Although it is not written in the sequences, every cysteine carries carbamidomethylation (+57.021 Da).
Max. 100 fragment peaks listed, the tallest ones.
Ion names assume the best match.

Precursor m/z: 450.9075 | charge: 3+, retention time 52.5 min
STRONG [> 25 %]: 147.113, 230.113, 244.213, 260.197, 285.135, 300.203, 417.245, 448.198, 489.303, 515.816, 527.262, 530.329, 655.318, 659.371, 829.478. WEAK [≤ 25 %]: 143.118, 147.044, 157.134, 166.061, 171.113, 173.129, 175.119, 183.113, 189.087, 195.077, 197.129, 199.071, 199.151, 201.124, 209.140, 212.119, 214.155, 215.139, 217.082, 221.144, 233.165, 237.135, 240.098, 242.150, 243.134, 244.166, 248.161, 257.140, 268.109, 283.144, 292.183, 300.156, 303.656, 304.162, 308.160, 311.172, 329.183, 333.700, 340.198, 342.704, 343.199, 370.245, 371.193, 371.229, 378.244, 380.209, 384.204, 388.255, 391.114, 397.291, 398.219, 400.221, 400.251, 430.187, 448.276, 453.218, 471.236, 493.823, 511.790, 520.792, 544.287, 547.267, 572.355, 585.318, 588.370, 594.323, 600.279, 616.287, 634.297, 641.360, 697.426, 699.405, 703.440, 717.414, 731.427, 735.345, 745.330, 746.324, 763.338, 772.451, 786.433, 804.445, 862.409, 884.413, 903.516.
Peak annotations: {"147.113": "y1", "260.197": "y2", "388.255": "y3", "489.303": "y4", "588.370": "y5", "717.414": "y6", "804.445": "y7", "903.516": "y8", "520.792": "y9++", "594.323": "y10++", "448.198": "b3", "547.267": "b4", "634.297": "b5", "763.338": "b6", "862.409": "b7", "370.245": "y3-H2O", "371.229": "y3-NH3", "699.405": "y6-H2O", "786.433": "y7-H2O", "511.790": "y9-H2O++", "585.318": "y10-H2O++", "430.187": "b3-H2O", "616.287": "b5-H2O", "745.330": "b6-H2O", "283.144": "a2", "735.345": "a6", "311.172": "int. VTQ-H2O", "329.183": "int. VTQ", "343.199": "int. TQI", "384.204": "int. FHV", "471.236": "int. FHVS"}
Peptide call: YFHVSEVTQIK - almost certain, 99%
Modified residues: none; Precursor error: +2.0 ppm; Matched intensity: 31%; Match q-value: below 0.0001; Protein: Uncharacterized protein (EHI_068510, C4LU42); Protein's organism: Entamoeba histolytica
Probably co-isolated: AGLEIIER/2 at m/z 450.76, with y1 175.119, b3 242.150, y2 304.162, b4 371.193, y3 417.245, y4 530.329, y5 659.371, y6 772.451, y7 829.478

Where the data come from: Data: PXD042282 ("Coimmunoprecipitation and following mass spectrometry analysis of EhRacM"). Biological source: Entamoeba histolytica HM-1:IMSS. Sample details: strain: HM-1:IMSS; material: trophozoites; genotype: HA-EhRacM overexpression; treatment: DSP crosslinking; medium: BIS medium; extract: anti-HA co-immunoprecipitation eluate. Enzymatic digestion was performed using trypsin. The mass spectrometer used for acquisition was Orbitrap Fusion Lumos.